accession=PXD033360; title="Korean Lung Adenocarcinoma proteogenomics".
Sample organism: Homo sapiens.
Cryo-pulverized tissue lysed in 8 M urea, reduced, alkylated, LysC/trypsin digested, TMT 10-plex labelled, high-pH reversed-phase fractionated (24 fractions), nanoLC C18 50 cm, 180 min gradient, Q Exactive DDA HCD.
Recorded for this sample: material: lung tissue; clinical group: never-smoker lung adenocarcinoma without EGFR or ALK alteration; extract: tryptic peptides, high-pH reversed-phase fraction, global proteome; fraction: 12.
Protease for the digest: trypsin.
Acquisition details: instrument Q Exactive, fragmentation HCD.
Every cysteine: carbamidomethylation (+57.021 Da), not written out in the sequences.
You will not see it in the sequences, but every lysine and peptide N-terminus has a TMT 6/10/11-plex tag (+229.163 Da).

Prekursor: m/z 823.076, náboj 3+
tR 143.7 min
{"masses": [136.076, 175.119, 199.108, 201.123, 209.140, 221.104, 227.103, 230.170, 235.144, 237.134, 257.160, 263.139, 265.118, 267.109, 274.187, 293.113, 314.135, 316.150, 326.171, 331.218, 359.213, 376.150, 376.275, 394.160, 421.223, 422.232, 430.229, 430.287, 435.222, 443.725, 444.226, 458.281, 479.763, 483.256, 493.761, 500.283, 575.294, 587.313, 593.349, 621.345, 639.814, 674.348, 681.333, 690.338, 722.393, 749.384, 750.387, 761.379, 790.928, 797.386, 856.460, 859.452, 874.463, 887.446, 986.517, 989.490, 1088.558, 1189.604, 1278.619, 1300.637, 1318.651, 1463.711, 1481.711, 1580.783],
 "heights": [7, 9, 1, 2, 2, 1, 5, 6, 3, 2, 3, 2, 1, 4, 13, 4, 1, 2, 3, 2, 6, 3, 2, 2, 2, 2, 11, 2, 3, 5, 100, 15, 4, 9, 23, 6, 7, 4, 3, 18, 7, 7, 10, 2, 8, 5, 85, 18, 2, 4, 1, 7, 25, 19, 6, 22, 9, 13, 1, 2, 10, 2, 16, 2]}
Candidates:
1. EVYEHVYETVDISSSPEVR 0.99
Explained intensity: 94%
Backbone bonds with an ion: 17 of 18
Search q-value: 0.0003
Protein: Protein lin-7 homolog C (LIN7C, Q9NUP9)
Precursor neutral mass: 2466.206 Da
Stretches of unproven order: P16-E17
Fragment ions:
imm Y: 136.08
y1: 175.12
internal PE-28: 199.11
internal TV: 201.12
internal HV-28: 209.14
internal PE: 227.10
intact tag: 230.17
internal VY-28: 235.14
internal HV: 237.13
y2-17: 257.16
internal VY: 263.14
internal YE-28: 265.12
internal EH: 267.11
y2: 274.19
internal YE: 293.11
internal SPE: 314.14
internal TVD: 316.15
internal PEV: 326.17
a1: 331.22
b1: 359.21
internal YET-18: 376.15
internal YET: 394.16
a2: 430.29
b5-18(2+): 435.22
b5(2+): 444.23
b2: 458.28
y4-17: 483.26
b6(2+): 493.76
y4: 500.28
b7(2+): 575.29
y5: 587.31
a3: 593.35
b3: 621.35
b8(2+): 639.81
y6: 674.35
b9-18(2+): 681.33
b9(2+): 690.34
a4: 722.39
b4: 750.39
y7: 761.38
b11(2+): 797.39
y8-18: 856.46
a5: 859.45
y8: 874.46
b5: 887.45
b6: 986.52
y9: 989.49
y10: 1088.56
y11: 1189.60
b8: 1278.62
y12-18: 1300.64
y12: 1318.65
y13-18: 1463.71
y13: 1481.71
y14: 1580.78